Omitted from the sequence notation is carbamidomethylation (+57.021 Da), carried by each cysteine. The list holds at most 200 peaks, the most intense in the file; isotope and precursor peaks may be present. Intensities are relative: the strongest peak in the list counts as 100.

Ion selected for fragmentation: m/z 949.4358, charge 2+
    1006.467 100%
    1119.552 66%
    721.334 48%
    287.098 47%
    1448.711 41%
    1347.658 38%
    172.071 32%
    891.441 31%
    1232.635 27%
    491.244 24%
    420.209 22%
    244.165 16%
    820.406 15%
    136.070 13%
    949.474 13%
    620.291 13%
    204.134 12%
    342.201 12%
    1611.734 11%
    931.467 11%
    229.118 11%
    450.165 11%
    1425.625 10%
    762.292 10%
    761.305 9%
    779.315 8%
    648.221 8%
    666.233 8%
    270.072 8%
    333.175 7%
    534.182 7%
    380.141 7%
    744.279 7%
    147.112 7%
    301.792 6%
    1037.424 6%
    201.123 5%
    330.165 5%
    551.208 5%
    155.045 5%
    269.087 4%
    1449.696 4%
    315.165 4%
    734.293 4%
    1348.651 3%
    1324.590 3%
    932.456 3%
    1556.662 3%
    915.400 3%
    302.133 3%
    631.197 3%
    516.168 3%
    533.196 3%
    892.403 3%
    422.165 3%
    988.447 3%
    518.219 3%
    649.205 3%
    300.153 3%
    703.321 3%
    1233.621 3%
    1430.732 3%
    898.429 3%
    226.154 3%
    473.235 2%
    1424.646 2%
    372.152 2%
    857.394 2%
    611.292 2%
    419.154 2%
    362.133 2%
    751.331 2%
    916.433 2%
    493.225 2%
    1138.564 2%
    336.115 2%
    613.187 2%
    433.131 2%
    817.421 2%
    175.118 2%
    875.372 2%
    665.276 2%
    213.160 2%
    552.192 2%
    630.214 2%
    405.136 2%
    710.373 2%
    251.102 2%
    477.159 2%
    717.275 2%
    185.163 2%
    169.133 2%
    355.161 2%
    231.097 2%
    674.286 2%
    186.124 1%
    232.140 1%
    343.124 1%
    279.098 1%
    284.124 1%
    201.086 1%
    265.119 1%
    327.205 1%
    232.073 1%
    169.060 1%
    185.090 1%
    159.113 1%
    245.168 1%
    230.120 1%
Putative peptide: NGDYTDLIDAVTEASEGK (0.99)
Modifications: none | Formula: C79H124N20O34 | Monoisotopic mass: 1896.8589 Da | Intensity explained: 79% | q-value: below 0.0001 | Source protein: Uncharacterized protein (SMACR_04197, A0A8S8ZMU5) | Measured neutral mass: 1896.857 Da | Order taken from the database: N1-G2
Fragment annotation:
- 147.112: y1
- 204.134: y2
- 333.175: y3
- 420.209: y4
- 491.244: y5
- 620.291: y6
- 721.334: y7
- 820.406: y8
- 891.441: y9
- 1006.467: y10
- 1119.552: y11
- 1232.635: y12
- 1347.658: y13
- 1448.711: y14
- 172.071: b2
- 287.098: b3
- 450.165: b4
- 551.208: b5
- 666.233: b6
- 779.315: b7
- 892.403: b8
- 186.124: y2-18
- 315.165: y3-18
- 473.235: y5-18
- 703.321: y7-18
- 988.447: y10-18
- 155.045: b2-17
- 269.087: b3-18
- 270.072: b3-17
- 433.131: b4-17
- 533.196: b5-18
- 534.182: b5-17
- 648.221: b6-18
- 649.205: b6-17
- 761.305: b7-18
- 762.292: b7-17
- 875.372: b8-17
- 422.165: a4
- 201.086: internal EA
- 201.123: internal VT
- 229.118: internal DL
- 231.097: internal TE
- 251.102: internal DY-28
- 265.119: internal YT
- 279.098: internal DY
- 284.124: internal TEA-18
- 300.153: internal IDA
- 302.133: internal TEA
- 330.165: internal TDL
- 342.201: internal DLI
- 362.133: internal DYT-18
- 380.141: internal DYT
- 493.225: internal YTDL
- 230.120: internal DL isotope
- 1348.651: y13 isotope

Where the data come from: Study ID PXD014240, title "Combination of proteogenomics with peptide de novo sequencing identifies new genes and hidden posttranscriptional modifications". The sample was prepared from Sordaria macrospora. Proteins were subjected to digestion with trypsin.